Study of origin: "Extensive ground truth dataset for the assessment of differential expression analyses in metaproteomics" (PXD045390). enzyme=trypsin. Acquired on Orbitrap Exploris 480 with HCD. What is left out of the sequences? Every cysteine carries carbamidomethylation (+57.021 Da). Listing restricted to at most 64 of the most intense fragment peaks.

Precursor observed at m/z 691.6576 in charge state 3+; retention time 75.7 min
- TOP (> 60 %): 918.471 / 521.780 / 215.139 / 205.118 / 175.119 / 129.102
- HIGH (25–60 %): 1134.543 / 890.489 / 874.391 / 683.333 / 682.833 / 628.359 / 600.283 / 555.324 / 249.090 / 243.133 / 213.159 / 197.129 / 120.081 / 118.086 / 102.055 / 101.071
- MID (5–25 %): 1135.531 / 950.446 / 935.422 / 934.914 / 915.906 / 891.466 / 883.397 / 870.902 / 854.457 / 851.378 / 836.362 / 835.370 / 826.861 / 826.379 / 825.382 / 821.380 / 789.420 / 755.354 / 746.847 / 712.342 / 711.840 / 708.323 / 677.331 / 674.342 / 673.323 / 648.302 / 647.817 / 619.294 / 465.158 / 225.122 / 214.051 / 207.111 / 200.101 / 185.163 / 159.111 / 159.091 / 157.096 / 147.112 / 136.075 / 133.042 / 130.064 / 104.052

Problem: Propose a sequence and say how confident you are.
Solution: RLDAVPHTPFCQSCAQSV [0.99]

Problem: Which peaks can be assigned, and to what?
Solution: 118.086: y1 +V, 205.118: y2 +S, 555.324: b5, 890.489: b8 +PHT, 647.817: b11^2 +PFC, 711.840: b12^2 +Q, 755.354: b13^2 +S, 835.370: b14^2 +C, 870.902: b15^2 +A, 934.914: b16^2 +Q, 836.362: y15-17^2, 746.847: b13-17^2, 826.379: b14-18^2, 826.861: b14-17^2, 101.071: immonium Q, 120.081: immonium F, 133.042: immonium C(cam), 712.342: b12^2 M+1, 935.422: b16^2 M+1

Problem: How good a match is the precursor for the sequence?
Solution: -2.8 ppm, based on a calculated m/z of 691.6595.

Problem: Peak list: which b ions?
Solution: b5, b8, b11, b12, b13, b14, b15 and b16.